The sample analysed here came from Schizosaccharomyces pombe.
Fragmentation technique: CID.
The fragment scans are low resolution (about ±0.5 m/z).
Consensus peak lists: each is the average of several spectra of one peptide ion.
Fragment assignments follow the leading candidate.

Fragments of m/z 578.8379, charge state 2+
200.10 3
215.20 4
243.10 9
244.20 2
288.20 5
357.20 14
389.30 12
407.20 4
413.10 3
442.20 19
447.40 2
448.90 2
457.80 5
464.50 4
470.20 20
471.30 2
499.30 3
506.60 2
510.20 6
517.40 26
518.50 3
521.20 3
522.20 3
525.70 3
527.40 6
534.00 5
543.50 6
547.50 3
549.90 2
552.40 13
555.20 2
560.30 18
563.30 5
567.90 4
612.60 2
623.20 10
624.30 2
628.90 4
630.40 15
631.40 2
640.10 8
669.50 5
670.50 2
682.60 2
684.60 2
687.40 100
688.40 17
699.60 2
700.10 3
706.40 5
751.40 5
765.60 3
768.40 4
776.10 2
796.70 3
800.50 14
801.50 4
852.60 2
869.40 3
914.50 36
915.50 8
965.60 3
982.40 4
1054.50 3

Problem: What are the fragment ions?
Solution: y2 = 288.20 | y3 = 389.30 | y4 = 517.40 | y5 = 630.40 | y6 = 687.40 | y7 = 800.50 | y8 = 914.50 | y8 2+ = 457.80 | b2 = 243.10 | b3 = 357.20 | b4 = 470.20 | b5 = 527.40 | b7 = 768.40 | b8 = 869.40 | y6-H2O = 669.50 | b5-NH3 = 510.20 | b7-NH3 = 751.40 | b9-NH3 = 965.60 | a2 = 215.20 | a4 = 442.20 | b4 13C = 471.30 | y4 13C = 518.50 | y5 13C = 631.40 | y6-H2O 13C = 670.50 | y6 13C = 688.40 | y7 13C = 801.50 | y8 13C = 915.50

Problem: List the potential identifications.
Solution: LENIGLQTLR 99%

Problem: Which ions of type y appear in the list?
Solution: y2, y3, y4, y5, y6, y7 and y8.

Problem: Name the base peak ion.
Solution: The ion y6 gives the peak at m/z 687.40; it corresponds to the last 6 residues (GLQTLR), charge 1+.

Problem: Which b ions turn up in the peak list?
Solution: b2, b3, b4, b5, b7 and b8.